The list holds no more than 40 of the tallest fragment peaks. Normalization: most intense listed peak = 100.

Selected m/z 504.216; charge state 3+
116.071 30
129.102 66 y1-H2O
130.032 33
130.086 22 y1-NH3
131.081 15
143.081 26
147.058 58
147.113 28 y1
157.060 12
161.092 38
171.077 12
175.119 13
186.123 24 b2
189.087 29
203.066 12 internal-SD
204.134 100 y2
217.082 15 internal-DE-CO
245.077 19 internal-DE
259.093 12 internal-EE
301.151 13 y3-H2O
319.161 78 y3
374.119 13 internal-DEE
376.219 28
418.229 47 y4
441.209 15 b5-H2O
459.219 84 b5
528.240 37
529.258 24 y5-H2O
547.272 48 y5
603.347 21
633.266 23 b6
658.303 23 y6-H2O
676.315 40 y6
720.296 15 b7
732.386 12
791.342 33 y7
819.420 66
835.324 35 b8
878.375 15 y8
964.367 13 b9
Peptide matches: {"KGTGDC[+71.0371]SDEEVDGK": "high"}
Theoretical neutral mass: 1509.6253 Da
Intensity explained: 65%
Protein match: Myosin-9 (Myh9, Q8VDD5)
Protein positions: 1937-1950
Species: Mus musculus
Residues whose order the peaks leave open: K1-G2, T3-D5

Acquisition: Organism of origin: Mus musculus. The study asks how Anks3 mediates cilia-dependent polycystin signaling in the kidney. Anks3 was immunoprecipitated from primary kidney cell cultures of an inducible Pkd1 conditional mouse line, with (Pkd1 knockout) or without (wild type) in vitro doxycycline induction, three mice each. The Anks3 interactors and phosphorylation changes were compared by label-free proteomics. Sample details: strain: Pkd1 flox/flox; Pax8rtTA; TetOCre; material: primary kidney cell culture; extract: anti-Anks3 immunoprecipitate, 75 kDa gel band. Digestion: trypsin. Spectra were acquired on Q Exactive Plus.